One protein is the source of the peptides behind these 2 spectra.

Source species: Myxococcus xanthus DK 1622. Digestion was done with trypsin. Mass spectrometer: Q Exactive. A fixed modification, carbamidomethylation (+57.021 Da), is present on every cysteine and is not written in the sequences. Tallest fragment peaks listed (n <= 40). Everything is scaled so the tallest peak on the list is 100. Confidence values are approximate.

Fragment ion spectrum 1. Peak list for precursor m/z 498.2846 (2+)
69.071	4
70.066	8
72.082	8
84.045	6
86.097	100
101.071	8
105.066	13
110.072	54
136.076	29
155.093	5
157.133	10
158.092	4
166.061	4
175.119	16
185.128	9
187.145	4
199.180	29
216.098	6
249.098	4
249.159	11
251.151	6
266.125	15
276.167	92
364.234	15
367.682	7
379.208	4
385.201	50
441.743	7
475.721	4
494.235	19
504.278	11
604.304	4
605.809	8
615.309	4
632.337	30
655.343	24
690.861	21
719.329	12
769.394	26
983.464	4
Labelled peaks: 175.12 y1; 276.17 y2; 504.28 y4; 632.34 y5; 769.39 y6; 385.20 y6^2; 441.74 y7^2; 364.23 b3; 158.09 y1-17; 615.31 y5-17; 199.18 a2; 251.15 int. IH; 266.13 int. HQ; 379.21 int. IHQ; 494.24 int. HQLD; 84.05 imm Q-17; 86.10 imm L/I; 101.07 imm Q; 110.07 imm H
Possible identities:
1) IIHQLDTR 99%

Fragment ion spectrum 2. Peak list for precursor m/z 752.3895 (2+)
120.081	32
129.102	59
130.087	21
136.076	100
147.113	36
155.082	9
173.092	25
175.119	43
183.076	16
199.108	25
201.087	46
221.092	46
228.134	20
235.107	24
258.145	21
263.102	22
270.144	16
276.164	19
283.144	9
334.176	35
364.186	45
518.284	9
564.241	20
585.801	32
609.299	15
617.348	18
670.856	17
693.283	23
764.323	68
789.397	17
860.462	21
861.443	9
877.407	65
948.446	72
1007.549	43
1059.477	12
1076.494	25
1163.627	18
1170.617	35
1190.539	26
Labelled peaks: 147.11 y1; 518.28 y4; 617.35 y5; 860.46 y7; 1007.55 y8; 1170.62 y9; 585.80 y9^2; 670.86 y11^2; 221.09 b2; 334.18 b3; 129.10 y1-18; 130.09 y1-17; 258.15 y2-18; 120.08 imm F; 136.08 imm Y
Possible identities:
1) YGIYFDKVEIEK 99%
Probable co-eluting peptide: EALNQALAEEMER/2 at m/z 752.36, with 175.12 y1; 201.09 b2; 564.24 y4; 693.28 y5; 764.32 y6; 877.41 y7; 948.45 y8; 1190.54 y10

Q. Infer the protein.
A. General secretion pathway protein D (gspD, Q1D9E0).

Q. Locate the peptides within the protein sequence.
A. YGIYFDKVEIEK (68-79), IIHQLDTR (222-229).

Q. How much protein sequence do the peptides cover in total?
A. Coverage 2% (20/863 residues).